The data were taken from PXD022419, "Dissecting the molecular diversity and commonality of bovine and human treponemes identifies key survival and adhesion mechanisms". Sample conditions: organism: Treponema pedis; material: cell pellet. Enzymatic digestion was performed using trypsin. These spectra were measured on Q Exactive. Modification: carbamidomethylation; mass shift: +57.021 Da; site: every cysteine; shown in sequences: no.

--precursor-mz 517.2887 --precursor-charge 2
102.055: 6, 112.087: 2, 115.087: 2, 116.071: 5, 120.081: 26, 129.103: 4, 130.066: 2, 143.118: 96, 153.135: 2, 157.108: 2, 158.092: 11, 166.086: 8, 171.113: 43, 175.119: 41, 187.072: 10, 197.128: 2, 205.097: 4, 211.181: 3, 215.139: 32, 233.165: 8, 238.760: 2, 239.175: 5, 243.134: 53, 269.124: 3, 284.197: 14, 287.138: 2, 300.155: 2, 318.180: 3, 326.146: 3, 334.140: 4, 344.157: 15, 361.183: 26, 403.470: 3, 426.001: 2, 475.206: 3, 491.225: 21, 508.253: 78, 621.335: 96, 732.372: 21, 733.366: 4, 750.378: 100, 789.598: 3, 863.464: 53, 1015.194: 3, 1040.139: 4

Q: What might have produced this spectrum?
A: GLLEIFGER
Confidence: 0.99

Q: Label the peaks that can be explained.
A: 175.119 y1; 361.183 y3; 508.253 y4; 621.335 y5; 750.378 y6; 863.464 y7; 171.113 b2; 284.197 b3; 157.108 y1-H2O; 158.092 y1-NH3; 287.138 y2-NH3; 344.157 y3-NH3; 491.225 y4-NH3; 732.372 y6-H2O; 143.118 a2; 187.072 int(GE); 205.097 int(FG); 215.139 int(LE-CO); 243.134 int(LE); 318.180 int(IFG); 334.140 int(FGE); 102.055 immonium E; 112.087 immonium R-NH3; 120.081 immonium F

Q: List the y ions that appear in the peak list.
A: y1, y3, y4, y5, y6 and y7.